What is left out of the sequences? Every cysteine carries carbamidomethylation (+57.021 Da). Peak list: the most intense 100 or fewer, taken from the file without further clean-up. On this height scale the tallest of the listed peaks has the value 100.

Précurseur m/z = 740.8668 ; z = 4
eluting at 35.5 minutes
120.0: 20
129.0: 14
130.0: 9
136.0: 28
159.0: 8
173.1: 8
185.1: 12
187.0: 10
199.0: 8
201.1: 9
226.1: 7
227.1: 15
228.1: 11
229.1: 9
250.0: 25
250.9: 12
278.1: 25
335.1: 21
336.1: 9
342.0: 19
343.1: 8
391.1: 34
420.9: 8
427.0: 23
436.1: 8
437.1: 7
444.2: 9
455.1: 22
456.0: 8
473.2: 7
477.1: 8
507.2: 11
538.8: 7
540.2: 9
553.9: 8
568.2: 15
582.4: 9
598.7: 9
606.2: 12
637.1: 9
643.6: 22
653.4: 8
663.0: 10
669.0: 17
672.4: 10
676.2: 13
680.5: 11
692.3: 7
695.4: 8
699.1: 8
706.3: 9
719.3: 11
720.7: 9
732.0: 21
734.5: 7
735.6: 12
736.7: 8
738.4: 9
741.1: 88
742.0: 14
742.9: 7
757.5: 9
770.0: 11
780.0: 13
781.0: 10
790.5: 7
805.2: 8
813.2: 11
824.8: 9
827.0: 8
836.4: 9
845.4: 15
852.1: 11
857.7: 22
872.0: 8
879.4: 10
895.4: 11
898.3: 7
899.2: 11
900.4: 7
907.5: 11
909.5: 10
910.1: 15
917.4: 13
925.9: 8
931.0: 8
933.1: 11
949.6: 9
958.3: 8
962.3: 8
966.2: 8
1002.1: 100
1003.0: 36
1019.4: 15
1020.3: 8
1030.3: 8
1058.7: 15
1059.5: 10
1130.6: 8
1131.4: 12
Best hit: NYLPEDLLPSFLHLVIWGHEHDCR
Conf.: near certain, 99%
Other possibilities: -
PTMs: only the fixed ones | Molecular formula: C136H198N36O37S | Calculated monoisotopic mass: 2959.4439 Da | Precursor mass error: -2.0 ppm | Matched intensity: 27% | Bond coverage: 9 of 23 | Protein: Double-strand break repair protein (mre11, Q9XYZ4) | Residues: 240-263 | Protein's organism: Drosophila melanogaster | Order not fixed by the main ion series: N1-Y2, P4-L7, P9-F11, H13-L14, V15-I16, W17-D22, C23-R24
Marked peaks:
120.0	imm F
136.0	imm Y
159.0	imm W
250.0	a2
278.1	b2
335.1	y2
391.1	b3
699.1	y5-NH3
780.0	y12 2+
827.0	b14 2+
836.4	y13 2+
845.4	b7
910.1	y7 or y14 2+
933.1	b16 2+
958.3	b8
1002.1	y16 2+
1058.7	y17 2+

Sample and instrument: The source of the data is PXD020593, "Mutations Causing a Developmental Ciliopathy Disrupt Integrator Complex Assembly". Species in the dataset: Drosophila melanogaster and Homo sapiens. Sample details: strain: S2. Peptides were generated by digestion with trypsin. The instrument in this experiment was Orbitrap Fusion. Fragment tolerance: 0.5 m/z.